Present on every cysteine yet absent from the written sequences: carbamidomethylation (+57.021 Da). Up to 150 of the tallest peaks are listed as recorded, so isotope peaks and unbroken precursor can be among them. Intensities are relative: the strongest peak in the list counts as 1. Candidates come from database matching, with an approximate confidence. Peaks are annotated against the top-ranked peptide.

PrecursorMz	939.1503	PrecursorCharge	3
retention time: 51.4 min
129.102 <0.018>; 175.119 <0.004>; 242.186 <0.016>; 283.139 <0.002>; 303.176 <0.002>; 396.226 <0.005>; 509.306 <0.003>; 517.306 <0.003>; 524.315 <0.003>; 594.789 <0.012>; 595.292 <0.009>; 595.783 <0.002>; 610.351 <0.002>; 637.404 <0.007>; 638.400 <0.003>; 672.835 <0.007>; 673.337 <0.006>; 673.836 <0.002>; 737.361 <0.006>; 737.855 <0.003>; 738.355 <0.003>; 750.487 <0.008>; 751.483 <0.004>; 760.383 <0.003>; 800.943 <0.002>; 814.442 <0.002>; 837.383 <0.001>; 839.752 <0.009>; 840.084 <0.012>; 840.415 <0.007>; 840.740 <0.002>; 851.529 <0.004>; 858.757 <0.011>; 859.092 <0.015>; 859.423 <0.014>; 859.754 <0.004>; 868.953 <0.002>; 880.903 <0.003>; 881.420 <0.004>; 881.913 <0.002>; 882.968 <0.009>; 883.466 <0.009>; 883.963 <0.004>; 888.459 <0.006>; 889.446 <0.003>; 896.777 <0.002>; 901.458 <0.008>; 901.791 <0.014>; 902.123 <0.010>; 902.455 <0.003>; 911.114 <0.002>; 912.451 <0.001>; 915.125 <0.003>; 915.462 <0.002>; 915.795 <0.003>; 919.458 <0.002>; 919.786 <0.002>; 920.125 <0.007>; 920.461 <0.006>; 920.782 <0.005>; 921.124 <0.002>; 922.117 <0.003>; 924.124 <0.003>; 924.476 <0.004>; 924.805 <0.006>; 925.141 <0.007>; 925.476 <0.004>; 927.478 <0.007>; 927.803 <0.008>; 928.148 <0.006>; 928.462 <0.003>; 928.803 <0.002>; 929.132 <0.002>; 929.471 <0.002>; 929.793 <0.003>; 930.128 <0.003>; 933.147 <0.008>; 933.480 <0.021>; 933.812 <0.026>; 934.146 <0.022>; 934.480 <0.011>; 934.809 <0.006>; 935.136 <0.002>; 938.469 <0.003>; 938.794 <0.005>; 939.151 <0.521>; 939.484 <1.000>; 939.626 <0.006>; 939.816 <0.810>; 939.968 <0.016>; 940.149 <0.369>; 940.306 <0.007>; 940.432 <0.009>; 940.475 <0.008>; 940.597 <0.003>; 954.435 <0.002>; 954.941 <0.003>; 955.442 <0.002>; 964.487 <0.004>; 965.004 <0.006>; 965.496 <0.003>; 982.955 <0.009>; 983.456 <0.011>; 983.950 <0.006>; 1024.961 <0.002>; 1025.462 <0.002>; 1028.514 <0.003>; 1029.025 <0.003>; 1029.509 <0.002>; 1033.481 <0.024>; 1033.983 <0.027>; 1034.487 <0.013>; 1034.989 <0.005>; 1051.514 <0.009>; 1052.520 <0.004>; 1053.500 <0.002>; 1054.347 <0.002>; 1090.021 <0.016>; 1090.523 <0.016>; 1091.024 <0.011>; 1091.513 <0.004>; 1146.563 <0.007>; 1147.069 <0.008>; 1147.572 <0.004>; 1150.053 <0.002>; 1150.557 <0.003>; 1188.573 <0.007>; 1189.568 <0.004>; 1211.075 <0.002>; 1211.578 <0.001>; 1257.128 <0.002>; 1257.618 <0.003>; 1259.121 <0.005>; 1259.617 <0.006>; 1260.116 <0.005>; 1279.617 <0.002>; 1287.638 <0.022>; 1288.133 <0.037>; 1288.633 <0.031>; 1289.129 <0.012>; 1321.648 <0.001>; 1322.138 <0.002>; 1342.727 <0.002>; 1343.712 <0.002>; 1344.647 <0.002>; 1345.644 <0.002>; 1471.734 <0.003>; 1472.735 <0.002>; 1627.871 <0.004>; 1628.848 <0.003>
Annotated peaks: 175.12 y1 +R, 303.18 y2 +Q, 517.31 y4 +TI, 760.38 y6 +NE, 888.46 y7 +Q, 1051.51 y8 +Y, 1188.57 y9 +H, 594.79 y9^2+, 1287.64 y10 +V, 1344.65 y11 +G, 672.84 y11^2+, 737.36 y12^2+ +E, 837.38 y14^2+ +AE, 880.90 y15^2+ +S, 954.44 y16^2+ +F, 982.96 y17^2+ +G, 1033.48 y18^2+ +T, 1090.02 y19^2+ +I, 1146.56 y20^2+ +L, 1259.12 y22^2+ +PQ, 839.75 y22^3+, 858.76 y23^3+ +G, 901.46 y24^3+ +K, 242.19 b2 +LK, 524.32 b5 +GPQ, 637.40 b6 +L, 750.49 b7 +I, 851.53 b8 +T, 1342.73 b13, 1627.87 b16 +EGV, 814.44 b16^2+, 882.97 b17^2+ +H, 964.49 b18^2+ +Y, 1028.51 b19^2+ +Q, 1150.05 b21^2+ +NE, 1257.13 b23^2+ +TI, 1024.96 y18-17^2+, 933.15 parent-18^3+, 933.48 parent-17^3+, 939.15 parent^3+, 283.14 internal GPQ, 396.23 internal GPQL, 610.35 internal PQLITG, 595.29 y9^2+ isotope, 673.34 y11^2+ isotope, 673.84 y11^2+ 2nd isotope, 840.08 y22^3+ isotope, 840.42 y22^3+ 2nd isotope, 859.09 y23^3+ isotope, 859.42 y23^3+ 2nd isotope, 859.75 y23^3+ 3rd isotope, 883.47 b17^2+ isotope, 883.96 b17^2+ 2nd isotope, 901.79 y24^3+ isotope, 902.12 y24^3+ 2nd isotope, 902.46 y24^3+ 3rd isotope, 933.81 parent-17^3+ isotope, 934.15 parent-17^3+ 2nd isotope, 934.48 parent-17^3+ 3rd isotope, 939.48 parent^3+ isotope, 939.82 parent^3+ 2nd isotope, 940.15 parent^3+ 3rd isotope, 954.94 y16^2+ isotope, 955.44 y16^2+ 2nd isotope, 983.46 y17^2+ isotope, 983.95 y17^2+ 2nd isotope, 1025.46 y18-17^2+ isotope, 1029.03 b19^2+ isotope, 1033.98 y18^2+ isotope, 1034.49 y18^2+ 2nd isotope, 1034.99 y18^2+ 3rd isotope, 1052.52 y8 isotope, 1090.52 y19^2+ isotope, 1091.02 y19^2+ 2nd isotope, 1147.07 y20^2+ isotope, 1147.57 y20^2+ 2nd isotope, 1150.56 b21^2+ isotope, 1189.57 y9 isotope, 1259.62 y22^2+ isotope, 1260.12 y22^2+ 2nd isotope, 1288.63 y10 isotope, 1345.64 y11 isotope
Peptide call: LKGPQLITGFSAEEGVHYQNETIQR
Assignment confidence: confident
Modifications: none | Formula: C124H195N35O40 | Mass error: -0.3 ppm | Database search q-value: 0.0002 | Observed mass: 2814.429 Da | Order not fixed by the main ion series: P4-Q5, A12-E13, N20-E21, T22-I23

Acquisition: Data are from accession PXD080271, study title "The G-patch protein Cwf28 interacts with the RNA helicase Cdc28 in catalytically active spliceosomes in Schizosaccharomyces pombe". The sample was sourced from Schizosaccharomyces pombe. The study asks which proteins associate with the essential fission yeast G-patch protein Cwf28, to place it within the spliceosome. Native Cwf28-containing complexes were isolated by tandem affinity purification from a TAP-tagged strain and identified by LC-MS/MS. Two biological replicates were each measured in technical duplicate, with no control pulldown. Proteolysis was carried out with trypsin. Instrument = LTQ Orbitrap Elite; fragmentation = HCD.